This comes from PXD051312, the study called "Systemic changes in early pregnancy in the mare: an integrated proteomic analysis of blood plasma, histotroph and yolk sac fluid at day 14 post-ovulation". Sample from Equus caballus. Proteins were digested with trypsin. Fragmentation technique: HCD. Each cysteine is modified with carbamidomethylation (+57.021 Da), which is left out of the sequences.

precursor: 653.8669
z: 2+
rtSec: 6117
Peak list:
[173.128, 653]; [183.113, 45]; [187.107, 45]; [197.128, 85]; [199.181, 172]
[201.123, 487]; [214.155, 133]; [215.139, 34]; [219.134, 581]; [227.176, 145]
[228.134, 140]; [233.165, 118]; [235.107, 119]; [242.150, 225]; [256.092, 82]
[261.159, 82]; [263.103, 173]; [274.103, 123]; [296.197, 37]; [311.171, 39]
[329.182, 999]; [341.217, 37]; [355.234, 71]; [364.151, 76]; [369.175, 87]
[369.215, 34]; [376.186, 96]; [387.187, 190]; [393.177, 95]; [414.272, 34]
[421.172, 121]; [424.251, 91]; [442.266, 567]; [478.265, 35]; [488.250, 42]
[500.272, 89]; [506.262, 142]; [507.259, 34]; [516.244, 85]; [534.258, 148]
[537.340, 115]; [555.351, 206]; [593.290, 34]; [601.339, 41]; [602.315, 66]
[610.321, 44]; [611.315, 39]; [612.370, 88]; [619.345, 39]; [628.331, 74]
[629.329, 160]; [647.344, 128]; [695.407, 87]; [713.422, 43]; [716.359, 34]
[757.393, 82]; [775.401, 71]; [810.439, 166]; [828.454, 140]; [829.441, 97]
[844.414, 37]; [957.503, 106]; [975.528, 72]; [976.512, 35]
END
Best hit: TVQILGTDFILS [confident]
Modified residues: none; Formula: C60H99N13O19; Calculated mass: 1305.7180 Da; Mass error: +0.9 ppm; Matched intensity: 76%; Peptide ends: one end was not made by the enzyme; Order not shown by the fragments: T1-V2, F9-I10, L11-S12
Peak identities:
  329.18 b3
  173.13 a2
  219.13 y2
  442.27 b4
  201.12 b2
  242.15 internal QI
  555.35 b5
  387.19 internal LGTD
  263.10 internal DF
  199.18 internal IL-28
  810.44 b8-18
  227.18 internal IL
  828.45 b8
  228.13 internal VQ
  214.16 internal QI-28
  274.10 internal GTD
  421.17 internal GTDF
  235.11 internal DF-28
  233.17 internal FI-28
  537.34 b5-18
  957.50 b9-18
  376.19 internal DFI
  424.25 b4-18
  612.37 b6
  695.41 b7-18
  256.09 internal GTD-18
  261.16 internal FI
  364.15 internal TDF
  355.23 internal QIL
  183.11 b2-18
  713.42 b7
  311.17 b3-18
  341.22 internal VQI
  414.27 a4